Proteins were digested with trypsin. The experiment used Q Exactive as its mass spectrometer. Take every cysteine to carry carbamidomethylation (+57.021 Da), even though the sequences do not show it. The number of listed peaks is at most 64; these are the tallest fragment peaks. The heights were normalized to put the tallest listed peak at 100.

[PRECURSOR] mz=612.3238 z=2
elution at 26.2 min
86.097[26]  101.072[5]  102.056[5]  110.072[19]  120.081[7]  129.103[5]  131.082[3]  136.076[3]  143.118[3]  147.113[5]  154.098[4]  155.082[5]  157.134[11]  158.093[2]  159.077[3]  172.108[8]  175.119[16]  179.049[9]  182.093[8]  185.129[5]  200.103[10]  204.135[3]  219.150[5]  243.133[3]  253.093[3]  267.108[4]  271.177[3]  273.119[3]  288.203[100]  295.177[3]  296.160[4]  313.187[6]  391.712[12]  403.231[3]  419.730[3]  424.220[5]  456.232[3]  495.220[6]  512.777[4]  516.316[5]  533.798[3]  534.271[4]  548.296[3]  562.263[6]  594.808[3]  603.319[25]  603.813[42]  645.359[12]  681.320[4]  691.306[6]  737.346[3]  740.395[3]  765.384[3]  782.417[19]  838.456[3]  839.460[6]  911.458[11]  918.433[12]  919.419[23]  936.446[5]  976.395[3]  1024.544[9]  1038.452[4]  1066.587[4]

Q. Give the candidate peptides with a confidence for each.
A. QALEHELDIR
Posterior probability: 0.99

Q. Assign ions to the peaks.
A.
* 86.10 = L/I immonium
* 101.07 = a1
* 102.06 = E immonium
* 110.07 = H immonium
* 157.13 = internal-AL-CO
* 158.09 = y1-NH3
* 172.11 = a2
* 175.12 = y1
* 182.09 = b2-H2O
* 185.13 = internal-AL
* 200.10 = b2
* 243.13 = internal-LE
* 267.11 = internal-EH
* 271.18 = y2-NH3
* 288.20 = y2
* 295.18 = b3-H2O
* 296.16 = b3-NH3
* 313.19 = b3
* 391.71 = y6^2
* 403.23 = y3
* 424.22 = b4-H2O
* 456.23 = y7^2
* 495.22 = internal-HELD
* 512.78 = y8^2
* 516.32 = y4
* 548.30 = y9^2
* 562.26 = b5-NH3
* 603.32 = parent-H2O^2
* 603.81 = parent-NH3^2
* 645.36 = y5
* 691.31 = b6-NH3
* 765.38 = y6-NH3
* 782.42 = y6
* 911.46 = y7
* 918.43 = b8-H2O
* 919.42 = b8-NH3
* 936.45 = b8
* 1024.54 = y8

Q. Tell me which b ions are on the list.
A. b2, b3 and b8.

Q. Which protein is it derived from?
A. ECA polysaccharide chain length modulation protein (wzzE, A0A6L9JRT6), residues 13 to 22.

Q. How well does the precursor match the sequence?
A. The computed m/z is 612.3226; the error is therefore +2.0 ppm.